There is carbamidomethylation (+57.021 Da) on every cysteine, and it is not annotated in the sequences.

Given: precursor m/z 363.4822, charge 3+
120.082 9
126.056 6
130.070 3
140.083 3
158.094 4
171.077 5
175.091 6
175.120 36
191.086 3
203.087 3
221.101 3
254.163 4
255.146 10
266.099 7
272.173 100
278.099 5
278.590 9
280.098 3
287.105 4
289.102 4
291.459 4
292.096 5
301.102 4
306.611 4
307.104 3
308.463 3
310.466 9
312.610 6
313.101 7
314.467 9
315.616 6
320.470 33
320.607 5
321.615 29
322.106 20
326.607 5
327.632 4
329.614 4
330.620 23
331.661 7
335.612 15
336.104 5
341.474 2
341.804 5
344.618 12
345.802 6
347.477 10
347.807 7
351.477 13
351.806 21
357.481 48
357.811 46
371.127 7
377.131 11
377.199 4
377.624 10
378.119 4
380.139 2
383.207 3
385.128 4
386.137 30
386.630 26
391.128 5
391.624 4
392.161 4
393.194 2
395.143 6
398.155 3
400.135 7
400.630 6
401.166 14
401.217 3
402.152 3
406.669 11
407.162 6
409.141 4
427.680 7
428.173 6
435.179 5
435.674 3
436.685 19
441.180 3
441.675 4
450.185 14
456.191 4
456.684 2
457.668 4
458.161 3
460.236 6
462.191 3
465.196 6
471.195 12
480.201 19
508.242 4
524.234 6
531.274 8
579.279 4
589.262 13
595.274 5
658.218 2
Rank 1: ESAFQSEPR, carrying a calcium ion in place of two protons (+37.947 Da) at an undetermined site (probable, 90%)
Labelled peaks: 175.12 [y1] | 272.17 [y2] | 327.63 [y5^2] | 401.17 [y6^2] | 436.69 [y7^2] | 291.46 [y7^3] | 480.20 [y8^2] | 320.47 [y8^3] | 158.09 [y1-NH3] | 254.16 [y2-H2O] | 255.15 [y2-NH3] | 392.16 [y6-H2O^2] | 427.68 [y7-H2O^2] | 428.17 [y7-NH3^2] | 471.20 [y8-H2O^2] | 357.48 [parent-H2O^3] | 357.81 [parent-NH3^3] | 120.08 [imm(F)]

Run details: The peptides come from proteins digested with trypsin. Setup: Orbitrap Exploris 480, HCD.